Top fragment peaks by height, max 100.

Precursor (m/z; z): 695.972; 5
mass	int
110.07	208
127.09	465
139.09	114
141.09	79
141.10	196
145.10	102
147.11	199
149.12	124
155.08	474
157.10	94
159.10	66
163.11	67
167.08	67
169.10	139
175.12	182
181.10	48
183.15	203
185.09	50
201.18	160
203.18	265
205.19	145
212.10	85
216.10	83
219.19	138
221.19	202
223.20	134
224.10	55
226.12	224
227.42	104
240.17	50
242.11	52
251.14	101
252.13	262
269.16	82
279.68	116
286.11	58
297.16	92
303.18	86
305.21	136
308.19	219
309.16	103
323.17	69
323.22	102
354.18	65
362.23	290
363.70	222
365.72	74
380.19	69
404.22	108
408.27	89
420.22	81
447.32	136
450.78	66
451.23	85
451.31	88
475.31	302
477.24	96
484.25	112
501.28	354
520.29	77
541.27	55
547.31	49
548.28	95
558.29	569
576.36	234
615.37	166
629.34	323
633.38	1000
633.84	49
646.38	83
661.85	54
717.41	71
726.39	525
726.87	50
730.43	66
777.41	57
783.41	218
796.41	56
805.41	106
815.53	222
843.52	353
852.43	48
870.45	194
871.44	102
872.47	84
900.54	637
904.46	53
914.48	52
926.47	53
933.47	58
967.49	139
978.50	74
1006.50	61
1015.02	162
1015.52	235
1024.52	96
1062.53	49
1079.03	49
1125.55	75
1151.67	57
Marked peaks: y1+ at 175.12, y3+ at 303.18, y4+ at 404.22, y5+ at 501.28, y5++ at 251.14, y6+ at 558.29, y7+ at 629.34, y8+ at 726.39, y8++ at 363.70, y9+ at 783.41, y10+ at 870.45, y11+ at 967.49, y11++ at 484.25, y12+ at 1024.52, y13+ at 1125.55, y16++ at 872.47, y19++ at 1015.02, y21++ at 1079.03, b1+ at 362.23, b2+ at 475.31, b3+ at 576.36, b4+ at 633.38, b5+ at 730.43, b6+ at 843.52, b7+ at 900.54, b10+ at 1151.67, y6-NH3+ at 541.27, y10-H2O+ at 852.43, y12-H2O+ at 1006.50, b4-H2O+ at 615.37, a2+ at 447.32, a6+ at 815.53, internal GP-CO at 127.09, internal GP at 155.08, internal AP[Oxidation]-CO at 157.10, internal PA at 169.10, internal AP[Oxidation] at 185.09, internal GPA at 226.12, internal GAP[Oxidation] at 242.11, internal GPP at 252.13, internal PAGA at 297.16, internal GPPG at 309.16, internal PGPA at 323.17, internal PGPAG at 380.19, internal PPGPA at 420.22, internal PGPAGA at 451.23, internal PPGPAG at 477.24, internal P[Oxidation]GDK[iTRAQ8plex]GE at 904.46, y19++ iso1 at 1015.52
Interpretation: [iTRAQ8plex]-GLTGPIGPPGPAGAP[Oxidation]GDK[iTRAQ8plex]GETGPSGPAGPTGAR (confidence 70%)
Measured neutral mass: 3474.824 Da

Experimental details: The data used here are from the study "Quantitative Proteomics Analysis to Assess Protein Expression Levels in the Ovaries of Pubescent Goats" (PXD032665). Sample source (organism): Capra hircus. Sample details: strain: Anhui white goat; material: ovary; itraq mix: prepubertal and pubertal ovaries. Digestion of the proteins employed trypsin. The instrument used was Q Exactive HF.